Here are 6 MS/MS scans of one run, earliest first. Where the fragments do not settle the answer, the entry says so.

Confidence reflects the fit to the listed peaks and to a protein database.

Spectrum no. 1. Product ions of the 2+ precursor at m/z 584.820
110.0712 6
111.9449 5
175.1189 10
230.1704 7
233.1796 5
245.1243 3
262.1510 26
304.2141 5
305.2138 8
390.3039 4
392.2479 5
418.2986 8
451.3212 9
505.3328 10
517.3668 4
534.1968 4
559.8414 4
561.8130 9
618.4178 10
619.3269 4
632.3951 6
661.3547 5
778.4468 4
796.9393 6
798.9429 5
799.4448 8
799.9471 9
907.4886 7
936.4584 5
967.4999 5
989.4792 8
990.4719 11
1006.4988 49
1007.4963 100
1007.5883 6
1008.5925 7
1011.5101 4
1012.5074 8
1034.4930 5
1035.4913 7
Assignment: (tmtpro)-SLIC(cam)ESR
Probability correct: 99%
Specificity: one end was not made by the enzyme
Residues the ladder does not order: none
Labelled peaks: y1 = 175.12; y2 = 262.15; b1 = 392.25; b2 = 505.33; b3 = 618.42; b4 = 778.45; b5 = 907.49; y2-NH3 = 245.12; y4-NH3 = 534.20; intact tag = 305.21

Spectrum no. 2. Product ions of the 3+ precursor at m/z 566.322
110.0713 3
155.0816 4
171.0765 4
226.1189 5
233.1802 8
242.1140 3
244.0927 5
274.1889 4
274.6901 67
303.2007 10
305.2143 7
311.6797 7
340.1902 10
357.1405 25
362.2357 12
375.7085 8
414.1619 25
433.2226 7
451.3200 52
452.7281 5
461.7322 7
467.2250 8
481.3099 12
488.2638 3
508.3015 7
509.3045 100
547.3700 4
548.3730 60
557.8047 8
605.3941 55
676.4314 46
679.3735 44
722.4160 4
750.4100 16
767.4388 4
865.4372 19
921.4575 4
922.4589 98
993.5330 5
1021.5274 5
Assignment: (tmtpro)-GFP(ox)GADGVAGPK(tmtpro)
Probability correct: 75%
Labelled peaks: y1 = 451.32; y2 = 548.37; y2++ = 274.69; y3 = 605.39; y3++ = 303.20; y4 = 676.43; b1 = 362.24; b2 = 509.30; b4 = 679.37; b5 = 750.41; b6 = 865.44; b7 = 922.46; b8 = 1021.53; a2 = 481.31; a5 = 722.42; a8 = 993.53; int. GP = 155.08; int. P(ox)G = 171.08; int. AGP = 226.12; int. P(ox)GA = 242.11; int. GAD = 244.09; int. P(ox)GAD = 357.14; int. P(ox)GADG = 414.16; intact tag = 305.21

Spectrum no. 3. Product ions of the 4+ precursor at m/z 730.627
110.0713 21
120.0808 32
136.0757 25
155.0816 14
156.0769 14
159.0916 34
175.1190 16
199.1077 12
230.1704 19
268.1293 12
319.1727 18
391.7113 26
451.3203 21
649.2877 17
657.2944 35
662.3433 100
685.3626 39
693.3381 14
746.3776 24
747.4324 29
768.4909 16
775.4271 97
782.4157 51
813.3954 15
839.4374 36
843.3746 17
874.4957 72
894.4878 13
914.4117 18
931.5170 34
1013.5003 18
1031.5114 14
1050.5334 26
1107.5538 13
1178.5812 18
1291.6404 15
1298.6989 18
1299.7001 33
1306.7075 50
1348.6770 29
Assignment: (tmtpro)-GENGIVGPTGSVGAAGPSGPNGPP(ox)GPVGSR
Probability correct: 35%
Labelled peaks: y1 = 175.12; y3 = 319.17; y7 = 685.36; y8 = 782.42; y8++ = 391.71; y9 = 839.44; y11 = 1050.53; y12 = 1107.55; y14 = 1291.64; b4 = 662.34; b5 = 775.43; b6 = 874.50; b7 = 931.52; a5 = 747.43; int. GP = 155.08; int. PT = 199.11; int. GPP(ox) = 268.13

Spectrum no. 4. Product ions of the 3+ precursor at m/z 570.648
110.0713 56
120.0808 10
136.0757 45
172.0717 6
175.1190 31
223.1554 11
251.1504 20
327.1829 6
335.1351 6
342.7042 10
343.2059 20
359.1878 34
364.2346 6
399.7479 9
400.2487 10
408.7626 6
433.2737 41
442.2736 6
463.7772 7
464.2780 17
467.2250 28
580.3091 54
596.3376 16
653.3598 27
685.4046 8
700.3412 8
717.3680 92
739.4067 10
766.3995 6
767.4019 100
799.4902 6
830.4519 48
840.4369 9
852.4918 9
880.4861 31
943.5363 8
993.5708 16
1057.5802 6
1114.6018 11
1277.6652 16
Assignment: (tmtpro)-QYGNILHLYER
Probability correct: 99%
Specificity: one end was not made by the enzyme
Residues the ladder does not order: Y9-E10
Labelled peaks: y1 = 175.12; y3 = 467.23; y4 = 580.31; y5 = 717.37; y5++ = 359.19; y6 = 830.45; y7 = 943.54; y8 = 1057.58; y9 = 1114.60; y10 = 1277.67; b1 = 433.27; b2 = 596.34; b3 = 653.36; b4 = 767.40; b5 = 880.49; b6 = 993.57; y5-NH3 = 700.34; a4 = 739.41; a5 = 852.49; int. GN = 172.07; int. LH-CO = 223.16; int. LH = 251.15; int. YGN = 335.14; int. ILH = 364.23; immonium H = 110.07; immonium Y = 136.08

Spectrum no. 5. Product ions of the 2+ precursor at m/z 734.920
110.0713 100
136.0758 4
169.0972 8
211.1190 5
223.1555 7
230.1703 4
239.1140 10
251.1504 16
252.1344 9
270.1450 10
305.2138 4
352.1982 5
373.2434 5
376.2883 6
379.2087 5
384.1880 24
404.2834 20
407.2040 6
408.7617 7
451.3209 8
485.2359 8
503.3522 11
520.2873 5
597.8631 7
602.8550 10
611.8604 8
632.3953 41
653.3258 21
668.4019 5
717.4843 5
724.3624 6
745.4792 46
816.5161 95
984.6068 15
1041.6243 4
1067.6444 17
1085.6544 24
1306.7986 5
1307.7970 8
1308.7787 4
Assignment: (tmtpro)-VVEIAPATHLD
Probability correct: 99%
Specificity: one end was not made by the enzyme
Residues the ladder does not order: P6-A7
Labelled peaks: y3 = 384.19; y4 = 485.24; y6 = 653.33; y7 = 724.36; b1 = 404.28; b2 = 503.35; b3 = 632.40; b4 = 745.48; b5 = 816.52; b7 = 984.61; b8 = 1085.65; b9++ = 611.86; b10++ = 668.40; b8-H2O = 1067.64; b9-H2O++ = 602.86; a1 = 376.29; a4 = 717.48; int. AP = 169.10; int. TH-CO = 211.12; int. HL-CO = 223.16; int. TH = 239.11; int. HL = 251.15; int. PAT-H2O = 252.13; int. PAT = 270.15; int. THL = 352.20; int. PATH = 407.20; int. PATHL = 520.29; immonium H = 110.07; intact tag = 305.21

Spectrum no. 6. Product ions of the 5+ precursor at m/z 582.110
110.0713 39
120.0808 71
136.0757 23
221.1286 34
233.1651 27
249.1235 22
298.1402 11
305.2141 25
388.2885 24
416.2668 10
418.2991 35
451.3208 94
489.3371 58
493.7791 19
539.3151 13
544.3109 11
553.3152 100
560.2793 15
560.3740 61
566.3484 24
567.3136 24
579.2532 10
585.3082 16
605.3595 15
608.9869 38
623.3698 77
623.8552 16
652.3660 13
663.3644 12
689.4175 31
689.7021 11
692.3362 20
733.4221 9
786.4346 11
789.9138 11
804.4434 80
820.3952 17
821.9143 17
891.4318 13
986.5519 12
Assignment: (tmtpro)-LAAEDVT(-h2o)FIGPDTHAIQAM(ox)GDK(tmtpro)
Probability correct: 35%
Labelled peaks: y1 = 451.32; y2 = 566.35; y3 = 623.37; b1 = 418.30; b2 = 489.34; b3 = 560.37; b4 = 689.42; b5 = 804.44; b7 = 986.55; y3-H2O = 605.36; y13-H2O++ = 821.91; b5-H2O = 786.43; int. DVT(-h2o) = 298.14; immonium H = 110.07; immonium F = 120.08; intact tag = 305.21

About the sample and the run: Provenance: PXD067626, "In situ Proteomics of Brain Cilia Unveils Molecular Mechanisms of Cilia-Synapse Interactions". Sampled organism(s): Mus musculus. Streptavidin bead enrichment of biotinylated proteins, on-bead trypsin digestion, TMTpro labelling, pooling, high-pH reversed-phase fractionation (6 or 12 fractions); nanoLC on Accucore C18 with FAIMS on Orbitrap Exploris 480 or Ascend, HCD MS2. Sample details: extract: streptavidin-enriched biotinylated proteins; fraction: fraction 5. Peptides were produced with trypsin as the protease. Frag. method: HCD.